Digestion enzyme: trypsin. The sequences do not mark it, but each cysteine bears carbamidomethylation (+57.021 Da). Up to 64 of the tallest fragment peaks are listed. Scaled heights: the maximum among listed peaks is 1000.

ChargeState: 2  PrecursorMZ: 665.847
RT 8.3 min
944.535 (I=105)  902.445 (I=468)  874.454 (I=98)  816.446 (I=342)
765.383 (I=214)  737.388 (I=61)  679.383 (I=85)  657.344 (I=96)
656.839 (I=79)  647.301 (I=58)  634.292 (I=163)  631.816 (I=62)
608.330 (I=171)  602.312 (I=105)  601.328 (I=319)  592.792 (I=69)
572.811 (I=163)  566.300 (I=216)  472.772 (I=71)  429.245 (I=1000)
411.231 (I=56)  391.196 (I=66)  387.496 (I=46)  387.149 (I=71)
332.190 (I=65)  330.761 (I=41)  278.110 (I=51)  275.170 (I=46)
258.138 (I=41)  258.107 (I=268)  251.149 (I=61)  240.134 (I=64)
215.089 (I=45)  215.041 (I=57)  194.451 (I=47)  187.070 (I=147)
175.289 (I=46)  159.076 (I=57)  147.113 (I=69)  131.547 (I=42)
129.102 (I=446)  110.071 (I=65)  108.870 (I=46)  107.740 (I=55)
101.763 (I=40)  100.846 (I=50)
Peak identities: 147.113 y(1), 275.170 y(3), 332.190 y(4), 429.245 y(5), 566.300 y(6), 679.383 y(7), 816.446 y(8), 944.535 y(9), 472.772 y(9)(2+), 572.811 y(11)(2+), 608.330 y(12)(2+), 187.070 b(2), 258.107 b(3), 387.149 b(4), 765.383 b(7), 902.445 b(8), 592.792 b(12)(2+), 129.102 y(1)-18, 634.292 b(6)-18, 159.076 a(2), 737.388 a(7), 874.454 a(8), 656.839 p-18(2+), 251.149 internal HL, 110.071 H immonium, 657.344 p-18(2+) isotope
Proposed sequence: DAAEKHLHPGGAK - almost certain, 99%
PTMs: none
Monoisotopic mass: 1329.6789 Da
Matched intensity: 78%
Backbone bonds with an ion: 11 of 12
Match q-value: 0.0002
Measured neutral mass: 1329.679 Da
Stretches of unproven order: G11-A12